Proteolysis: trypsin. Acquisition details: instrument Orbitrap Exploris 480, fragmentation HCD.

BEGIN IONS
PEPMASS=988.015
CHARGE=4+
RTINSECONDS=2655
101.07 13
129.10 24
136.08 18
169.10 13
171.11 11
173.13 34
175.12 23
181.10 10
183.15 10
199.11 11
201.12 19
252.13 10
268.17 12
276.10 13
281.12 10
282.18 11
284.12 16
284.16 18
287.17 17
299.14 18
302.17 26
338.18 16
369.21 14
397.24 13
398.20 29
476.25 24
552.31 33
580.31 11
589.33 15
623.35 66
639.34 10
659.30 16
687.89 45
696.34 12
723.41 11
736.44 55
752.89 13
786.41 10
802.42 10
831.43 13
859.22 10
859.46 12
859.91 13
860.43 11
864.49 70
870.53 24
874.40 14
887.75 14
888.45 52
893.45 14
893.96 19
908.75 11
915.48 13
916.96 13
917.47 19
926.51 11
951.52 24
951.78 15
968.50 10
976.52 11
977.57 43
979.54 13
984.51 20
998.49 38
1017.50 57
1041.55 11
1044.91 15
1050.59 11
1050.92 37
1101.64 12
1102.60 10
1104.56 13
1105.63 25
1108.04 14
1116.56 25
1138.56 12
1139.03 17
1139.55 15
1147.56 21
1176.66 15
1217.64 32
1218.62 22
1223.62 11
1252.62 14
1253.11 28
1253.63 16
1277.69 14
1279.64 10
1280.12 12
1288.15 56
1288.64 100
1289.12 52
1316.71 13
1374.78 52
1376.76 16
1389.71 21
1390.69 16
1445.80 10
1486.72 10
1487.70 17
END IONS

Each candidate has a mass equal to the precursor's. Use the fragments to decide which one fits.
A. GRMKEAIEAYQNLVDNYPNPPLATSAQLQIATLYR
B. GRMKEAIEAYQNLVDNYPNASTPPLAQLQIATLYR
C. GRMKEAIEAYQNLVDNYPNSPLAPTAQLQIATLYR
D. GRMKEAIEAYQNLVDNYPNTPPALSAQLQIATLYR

Answer: C
Matches (b and y ions) = 17 for A, 18 for B, 24 for C and 17 for D.

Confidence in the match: 99%
Matched peaks:
* 1288.64 = b23++ isotope
* 864.49 = y7+
* 623.35 = y5+
* 1288.15 = b23++
* 736.44 = y6+
* 1374.78 = y12+
* 687.89 = y12++
* 977.57 = y8+
* 998.49 = b17++
* 552.31 = y4+
* 398.20 = PTAQ internal
* 1253.11 = b22++ isotope
* 1105.63 = y9+
* 175.12 = y1+
* 1147.56 = b20++
* 917.47 = b16++ isotope
* 299.14 = PNS internal
* 136.08 = imm Y
* 1139.03 = b20-NH3++
* 338.18 = y2+
* 1176.66 = y10+
* 369.21 = SPLA internal
* 1252.62 = b22++
* 101.07 = imm Q
* 752.89 = b13++
* 915.48 = b8+
* 916.96 = b16++
* 1138.56 = b20-H2O++
* 696.34 = b12++
* 580.31 = PNSPLA internal
* 282.18 = PLA internal
* 723.41 = y13++
* 802.42 = b14++
* 1279.64 = b23-NH3++
* 786.41 = b7+
* 1445.80 = y13+
* 1486.72 = b27++
* 281.12 = PNS-H2O internal
* 968.50 = b9-H2O+